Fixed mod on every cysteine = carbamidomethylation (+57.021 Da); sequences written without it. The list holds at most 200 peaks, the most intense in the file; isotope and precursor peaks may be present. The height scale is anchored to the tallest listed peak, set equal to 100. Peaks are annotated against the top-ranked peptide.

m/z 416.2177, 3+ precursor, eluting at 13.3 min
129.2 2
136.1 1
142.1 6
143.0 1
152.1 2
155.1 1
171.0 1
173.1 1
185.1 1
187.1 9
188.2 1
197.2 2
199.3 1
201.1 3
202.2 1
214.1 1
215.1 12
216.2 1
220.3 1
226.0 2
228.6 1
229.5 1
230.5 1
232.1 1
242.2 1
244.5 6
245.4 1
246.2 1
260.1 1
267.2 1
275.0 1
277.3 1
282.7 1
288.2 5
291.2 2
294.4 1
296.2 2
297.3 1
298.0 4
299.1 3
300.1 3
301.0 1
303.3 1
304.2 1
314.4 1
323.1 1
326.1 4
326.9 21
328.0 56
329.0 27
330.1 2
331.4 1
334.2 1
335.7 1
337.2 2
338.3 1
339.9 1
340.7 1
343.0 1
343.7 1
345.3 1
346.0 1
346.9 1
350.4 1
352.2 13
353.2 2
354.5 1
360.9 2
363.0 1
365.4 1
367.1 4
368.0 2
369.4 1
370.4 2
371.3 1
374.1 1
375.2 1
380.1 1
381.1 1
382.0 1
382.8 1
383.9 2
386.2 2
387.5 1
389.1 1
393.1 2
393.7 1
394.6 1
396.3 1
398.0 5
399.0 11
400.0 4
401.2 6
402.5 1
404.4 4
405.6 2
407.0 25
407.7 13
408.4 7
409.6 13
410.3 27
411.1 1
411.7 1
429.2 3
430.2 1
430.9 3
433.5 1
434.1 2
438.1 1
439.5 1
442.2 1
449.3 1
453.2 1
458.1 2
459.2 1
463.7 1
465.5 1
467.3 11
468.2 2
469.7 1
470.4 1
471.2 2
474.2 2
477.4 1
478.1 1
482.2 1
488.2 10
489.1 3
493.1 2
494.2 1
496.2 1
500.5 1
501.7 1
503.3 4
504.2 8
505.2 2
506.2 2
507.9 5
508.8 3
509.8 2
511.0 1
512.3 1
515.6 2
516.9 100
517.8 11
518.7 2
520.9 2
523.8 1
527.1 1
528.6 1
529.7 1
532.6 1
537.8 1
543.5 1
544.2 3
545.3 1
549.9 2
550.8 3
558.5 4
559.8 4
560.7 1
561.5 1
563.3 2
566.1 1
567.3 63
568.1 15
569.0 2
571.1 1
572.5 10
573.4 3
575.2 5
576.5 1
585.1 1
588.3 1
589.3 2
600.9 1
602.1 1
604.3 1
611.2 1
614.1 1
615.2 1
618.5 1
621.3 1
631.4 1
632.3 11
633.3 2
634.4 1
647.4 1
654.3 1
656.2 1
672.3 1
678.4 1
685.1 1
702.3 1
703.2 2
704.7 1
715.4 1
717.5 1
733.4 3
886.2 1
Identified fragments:
b4++: 215.1
b7-H2O++: 328.0
y7++: 352.2
y8++: 409.6
b4: 429.2
b4 13C: 430.2
y9++: 467.3
y4: 488.2
y4 13C: 489.1
b5: 544.2
b5 13C: 545.3
y5: 575.2
y6: 632.3
y6 13C: 633.3
y7: 703.2
Best hit: AELDDAGSSLLR
Reliability: probable, 90%
Formula: C51H87N15O21
Calculated mass: 1245.6201 Da
Precursor mass error: +9.0 ppm
Source protein: Proline-rich transmembrane protein 3 (PRRT3, Q5FWE3)
Neutral mass: 1245.631 Da
Residues the ladder does not order: A1-L3, S9-R12

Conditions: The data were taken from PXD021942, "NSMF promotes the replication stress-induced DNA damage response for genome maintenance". The sample derives from Homo sapiens. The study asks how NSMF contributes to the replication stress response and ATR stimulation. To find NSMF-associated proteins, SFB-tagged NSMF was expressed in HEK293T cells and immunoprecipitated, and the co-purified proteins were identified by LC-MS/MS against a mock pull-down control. The sample: strain: HEK293T; material: cell lysate; extract: FLAG-M2 immunoprecipitation, in-gel digest. Enzyme used for proteolysis: trypsin. Acquisition: CID on Orbitrap Fusion Lumos. The fragment scans are low resolution (about ±0.5 m/z).